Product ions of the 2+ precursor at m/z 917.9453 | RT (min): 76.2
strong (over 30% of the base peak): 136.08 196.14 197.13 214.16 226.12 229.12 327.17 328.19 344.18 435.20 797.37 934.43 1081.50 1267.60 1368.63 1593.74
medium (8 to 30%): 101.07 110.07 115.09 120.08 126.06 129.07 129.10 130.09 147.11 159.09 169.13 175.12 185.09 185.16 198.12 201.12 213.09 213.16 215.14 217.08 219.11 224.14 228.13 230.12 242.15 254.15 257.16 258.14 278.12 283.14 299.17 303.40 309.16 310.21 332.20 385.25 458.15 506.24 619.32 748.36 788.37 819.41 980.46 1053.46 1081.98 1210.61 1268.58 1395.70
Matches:
* QIPQTWFDAELAC[Carbamidomethyl]QK (99%)
Mods: carbamidomethylation on C13; Chemical formula: C82H123N21O25S; Calculated monoisotopic mass: 1833.8720 Da; Share of listed intensity explained: 54%; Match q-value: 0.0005; Protein's organism: Mus musculus; Observed mass: 1833.876 Da
Peak labels: 101.07 -> a1 | 120.08 -> immonium F | 129.10 -> y1-H2O | 130.09 -> y1-NH3 | 147.11 -> y1 | 159.09 -> immonium W | 198.12 -> internal PQ-CO | 214.16 -> a2 | 224.14 -> b2-H2O | 226.12 -> internal PQ | 230.12 -> internal QT | 242.15 -> b2 | 257.16 -> y2-H2O | 258.14 -> y2-NH3 | 309.16 -> internal PQT-H2O | 327.17 -> internal PQT | 435.20 -> y3 | 506.24 -> y4 | 619.32 -> y5 | 748.36 -> y6 | 788.37 -> y13-H2O 2+ | 797.37 -> y13 2+ | 819.41 -> y7 | 934.43 -> y8 | 1081.50 -> y9 | 1368.63 -> y11 | 1593.74 -> y13

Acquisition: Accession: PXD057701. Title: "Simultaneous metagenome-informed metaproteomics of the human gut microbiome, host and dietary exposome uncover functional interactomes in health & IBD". Organisms in this study: Homo sapiens and Mus musculus. The sample was digested using trypsin. Fragment ions were generated by HCD.